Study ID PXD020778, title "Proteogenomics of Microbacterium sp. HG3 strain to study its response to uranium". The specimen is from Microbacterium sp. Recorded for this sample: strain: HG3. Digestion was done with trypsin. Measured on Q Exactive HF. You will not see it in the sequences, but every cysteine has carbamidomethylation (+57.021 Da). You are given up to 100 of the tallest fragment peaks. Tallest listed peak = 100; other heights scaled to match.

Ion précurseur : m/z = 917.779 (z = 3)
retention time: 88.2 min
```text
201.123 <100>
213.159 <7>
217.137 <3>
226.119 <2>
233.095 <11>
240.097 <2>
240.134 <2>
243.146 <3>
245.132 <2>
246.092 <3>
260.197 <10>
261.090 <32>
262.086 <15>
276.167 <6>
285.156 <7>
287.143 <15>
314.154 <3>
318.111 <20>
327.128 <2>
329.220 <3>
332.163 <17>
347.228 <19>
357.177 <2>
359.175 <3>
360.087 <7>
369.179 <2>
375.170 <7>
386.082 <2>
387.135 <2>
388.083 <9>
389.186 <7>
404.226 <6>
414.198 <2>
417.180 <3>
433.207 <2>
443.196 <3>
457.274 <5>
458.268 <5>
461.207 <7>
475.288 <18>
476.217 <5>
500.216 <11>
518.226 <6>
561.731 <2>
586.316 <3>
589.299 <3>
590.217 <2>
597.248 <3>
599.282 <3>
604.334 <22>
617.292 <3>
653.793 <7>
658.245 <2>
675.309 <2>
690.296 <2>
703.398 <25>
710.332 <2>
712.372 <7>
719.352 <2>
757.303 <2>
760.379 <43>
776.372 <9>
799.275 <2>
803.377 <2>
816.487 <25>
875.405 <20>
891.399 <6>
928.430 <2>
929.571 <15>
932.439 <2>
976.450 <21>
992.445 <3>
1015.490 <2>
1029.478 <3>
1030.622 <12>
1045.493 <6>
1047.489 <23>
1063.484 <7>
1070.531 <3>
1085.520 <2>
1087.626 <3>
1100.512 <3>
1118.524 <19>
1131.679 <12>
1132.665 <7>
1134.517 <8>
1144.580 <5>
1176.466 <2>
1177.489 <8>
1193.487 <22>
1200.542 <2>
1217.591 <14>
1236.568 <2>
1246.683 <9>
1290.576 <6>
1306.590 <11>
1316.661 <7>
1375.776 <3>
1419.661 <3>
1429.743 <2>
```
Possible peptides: {"NM[+15.9949]ITGAAQM[+31.9898]DGAILVVAATDGPMAQTR": "40%"}
Neutral mass: 2750.315 Da
Peak assignments:
  262.086 b_2
  276.167 y_2
  357.177 int. DGAI
  375.170 b_3
  404.226 y_3
  476.217 b_4
  675.309 b_7
  760.379 y_7
  803.377 b_8
  875.405 y_8
  976.450 y_9
  1029.478 y_10-H2O
  1047.489 y_10
  1100.512 y_11-H2O
  1118.524 y_11
  1217.591 y_12
  1316.661 y_13
  1429.743 y_14